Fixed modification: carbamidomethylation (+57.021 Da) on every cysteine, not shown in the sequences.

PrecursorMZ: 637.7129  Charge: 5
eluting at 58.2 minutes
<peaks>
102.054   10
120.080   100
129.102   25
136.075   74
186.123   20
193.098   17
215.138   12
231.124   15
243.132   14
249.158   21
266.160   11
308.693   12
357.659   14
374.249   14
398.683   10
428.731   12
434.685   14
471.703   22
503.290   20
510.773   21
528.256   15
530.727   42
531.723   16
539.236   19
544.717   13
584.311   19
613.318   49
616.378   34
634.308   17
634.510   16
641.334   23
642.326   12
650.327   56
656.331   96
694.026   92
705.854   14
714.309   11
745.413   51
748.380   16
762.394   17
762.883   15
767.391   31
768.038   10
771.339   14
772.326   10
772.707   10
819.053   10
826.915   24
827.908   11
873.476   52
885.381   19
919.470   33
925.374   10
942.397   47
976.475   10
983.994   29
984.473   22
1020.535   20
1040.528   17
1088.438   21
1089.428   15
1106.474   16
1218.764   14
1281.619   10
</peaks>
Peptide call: KHFDADGNGYIEGKELENFFQELEKAR
Reliability: 0.99
Mods: none
Precursor mass error: +0.6 ppm
Explained intensity: 75%
Bond coverage: 20 of 26
From protein: Calretinin (CALB2, P22676)
Location: 26-52
Species: Homo sapiens
Precursor neutral mass: 3183.528 Da
Fragment matches:
- F immonium, 120.080
- y16+++, 656.331
- y17+++, 694.026
- Y immonium, 136.075
- y7, 873.476
- y6, 745.413
- y15+++, 613.318
- b9, 942.397
- y5, 616.378
- y15++, 919.470
- y19+++, 767.391
- y16++, 983.994
- y13++, 826.915
- y10++, 641.334
- b9++, 471.703
- y8++, 510.773
- b10-NH3, 1088.438
- y8, 1020.535
- y4, 503.290
- internal-GK, 186.123
- b8, 885.381
- y9++, 584.311
- precursor-NH3^5, 634.308
- y17++, 1040.528
- y12++, 762.394
- precursor-NH3^5 isotope, 634.510
- y18+++, 748.380
- b4, 528.256
- y11++, 705.854
- b8-NH3++, 434.685
- y3, 374.249
- b6++, 357.659
- internal-IE, 243.132
- b7, 771.339
- b10-NH3++, 544.717
- internal-IE-CO, 215.138
- y7-NH3++, 428.731
- y5++, 308.693
- b2, 266.160
- b6, 714.309
- b9-NH3, 925.374
- E immonium, 102.054

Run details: The sample was sourced from Homo sapiens. How were the ions fragmented? By HCD.